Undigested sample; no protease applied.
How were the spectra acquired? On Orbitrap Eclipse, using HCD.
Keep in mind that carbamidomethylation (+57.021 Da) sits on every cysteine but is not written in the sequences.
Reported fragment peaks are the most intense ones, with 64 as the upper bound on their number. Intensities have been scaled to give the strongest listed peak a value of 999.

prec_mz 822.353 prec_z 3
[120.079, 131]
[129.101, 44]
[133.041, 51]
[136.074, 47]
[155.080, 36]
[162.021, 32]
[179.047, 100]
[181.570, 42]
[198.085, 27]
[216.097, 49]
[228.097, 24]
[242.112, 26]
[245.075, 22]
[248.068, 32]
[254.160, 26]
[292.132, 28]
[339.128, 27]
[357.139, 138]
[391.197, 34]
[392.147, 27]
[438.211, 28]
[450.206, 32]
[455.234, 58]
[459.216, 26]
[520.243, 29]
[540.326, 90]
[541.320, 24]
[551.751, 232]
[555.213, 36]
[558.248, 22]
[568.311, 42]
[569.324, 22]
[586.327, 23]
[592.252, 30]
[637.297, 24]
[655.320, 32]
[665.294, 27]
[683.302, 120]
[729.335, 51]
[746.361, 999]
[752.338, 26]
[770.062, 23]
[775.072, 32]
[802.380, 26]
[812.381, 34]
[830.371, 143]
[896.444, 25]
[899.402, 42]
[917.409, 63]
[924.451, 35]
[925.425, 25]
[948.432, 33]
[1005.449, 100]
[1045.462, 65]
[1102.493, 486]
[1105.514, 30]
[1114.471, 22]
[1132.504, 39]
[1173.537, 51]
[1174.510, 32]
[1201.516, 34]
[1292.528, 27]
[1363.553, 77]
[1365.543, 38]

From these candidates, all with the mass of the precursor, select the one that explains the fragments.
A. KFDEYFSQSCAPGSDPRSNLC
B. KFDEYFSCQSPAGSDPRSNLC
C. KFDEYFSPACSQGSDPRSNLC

A, i.e. KFDEYFSQSCAPGSDPRSNLC. How many b and y ions does each candidate match? 17 for A, 12 for B and 10 for C.

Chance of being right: 99%
Marked peaks:
746.361: y6
1102.493: y10
551.751: y10++
830.371: b6
357.139: PGSD internal
120.079: imm(F)
683.302: b5
1005.449: y9
179.047: y1
1363.553: b11
1045.462: b8
917.409: b7
455.234: PRSN internal
133.041: imm(C(cam))
729.335: y6-NH3
1173.537: y11
216.097: SQ internal
136.074: imm(Y)
899.402: b7-H2O
1132.504: b9
155.080: PG internal
555.213: FDEY internal
391.197: b3
948.432: y8
450.206: b7-H2O++
248.068: SC internal
520.243: b4
292.132: y2
392.147: FDE internal
198.085: SQ-H2O internal
665.294: b5-H2O
1292.528: b10
242.112: PGS internal
254.160: PR internal
802.380: a6
245.075: DE internal
1114.471: b9-H2O